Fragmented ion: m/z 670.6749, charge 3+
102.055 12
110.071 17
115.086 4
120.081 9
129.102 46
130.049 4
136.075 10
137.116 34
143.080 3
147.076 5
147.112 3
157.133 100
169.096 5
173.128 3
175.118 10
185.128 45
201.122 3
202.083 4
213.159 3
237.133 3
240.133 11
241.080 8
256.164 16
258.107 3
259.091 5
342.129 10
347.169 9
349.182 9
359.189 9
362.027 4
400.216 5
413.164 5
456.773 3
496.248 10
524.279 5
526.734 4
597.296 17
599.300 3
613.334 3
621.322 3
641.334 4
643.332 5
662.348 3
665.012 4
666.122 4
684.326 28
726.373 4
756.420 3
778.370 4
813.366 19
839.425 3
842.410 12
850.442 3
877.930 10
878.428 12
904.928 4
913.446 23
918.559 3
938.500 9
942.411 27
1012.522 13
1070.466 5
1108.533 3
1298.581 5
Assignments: y1 at 175.118; y3 at 349.182; y4 at 496.248; y5 at 597.296; y6 at 684.326; y7 at 813.366; y8 at 942.411; y9 at 1070.466; y11 at 1298.581; y14 2+ at 842.410; y15 2+ at 877.930; y16 2+ at 913.446; b2 at 185.128; b3 at 256.164; y9-H2O 2+ at 526.734; y16-NH3 2+ at 904.928; a2 at 157.133; int AA-CO at 115.086; int AA at 143.080; int EE-H2O at 241.080; int QE at 258.107; int EE at 259.091; int AAKE at 400.216; immonium E at 102.055; immonium F at 120.081; y15 2+ isotope at 878.428
Putative IDs:
  AIAAKEKDIQEESTFSSR 0.99
Modified residues: none | Matched intensity: 60% | Neutral mass: 2009.003 Da

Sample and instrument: The sample comes from Homo sapiens. The sample: material: cell lysate; method: SILAC, Q Exactive; silac pair: MCF-10A vs MCF-7. Ions fragmented via HCD.